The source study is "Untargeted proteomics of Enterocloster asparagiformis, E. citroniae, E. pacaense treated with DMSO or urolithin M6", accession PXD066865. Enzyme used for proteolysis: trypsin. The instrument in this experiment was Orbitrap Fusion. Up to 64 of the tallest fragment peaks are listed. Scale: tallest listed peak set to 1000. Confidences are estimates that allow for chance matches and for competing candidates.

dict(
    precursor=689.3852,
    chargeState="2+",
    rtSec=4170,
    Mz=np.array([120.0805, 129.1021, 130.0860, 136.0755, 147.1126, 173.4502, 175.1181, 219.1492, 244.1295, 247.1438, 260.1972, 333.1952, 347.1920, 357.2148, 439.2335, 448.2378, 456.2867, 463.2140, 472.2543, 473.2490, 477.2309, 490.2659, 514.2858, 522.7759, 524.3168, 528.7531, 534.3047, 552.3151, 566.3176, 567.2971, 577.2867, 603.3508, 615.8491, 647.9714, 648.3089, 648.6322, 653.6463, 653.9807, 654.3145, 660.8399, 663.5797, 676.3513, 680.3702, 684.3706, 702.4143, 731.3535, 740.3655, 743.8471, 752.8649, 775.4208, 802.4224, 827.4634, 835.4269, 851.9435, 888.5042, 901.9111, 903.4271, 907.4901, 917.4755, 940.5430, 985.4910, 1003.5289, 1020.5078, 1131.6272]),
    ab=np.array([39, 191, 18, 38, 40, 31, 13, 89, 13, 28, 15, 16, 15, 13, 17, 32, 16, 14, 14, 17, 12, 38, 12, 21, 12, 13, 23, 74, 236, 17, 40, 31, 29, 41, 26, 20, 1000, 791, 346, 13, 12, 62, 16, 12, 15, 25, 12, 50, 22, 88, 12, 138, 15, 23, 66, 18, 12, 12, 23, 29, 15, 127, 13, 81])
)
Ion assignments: 147.11 -> y1 | 347.19 -> y3 | 448.24 -> y4 | 577.29 -> y5 | 676.35 -> y6 | 775.42 -> y7 | 888.50 -> y8 | 1003.53 -> y9 | 1131.63 -> y10 | 566.32 -> y10++ | 615.85 -> y11++ | 247.14 -> b2 | 490.27 -> b4 | 603.35 -> b5 | 702.41 -> b6 | 129.10 -> y1-H2O | 130.09 -> y1-NH3 | 472.25 -> b4-H2O | 219.15 -> a2 | 357.21 -> int KDI | 120.08 -> immonium F
Best hit: FVKDIVVETAEK 0.99
Mods: none
Formula: C63H104N14O20
Calculated monoisotopic mass: 1376.7551 Da
Precursor mass error: +0.5 ppm
Share of listed intensity explained: 30%
Backbone bonds with an ion: 10 of 11
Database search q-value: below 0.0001
Protein: Pyruvate, phosphate dikinase (ppdK, C0CX47)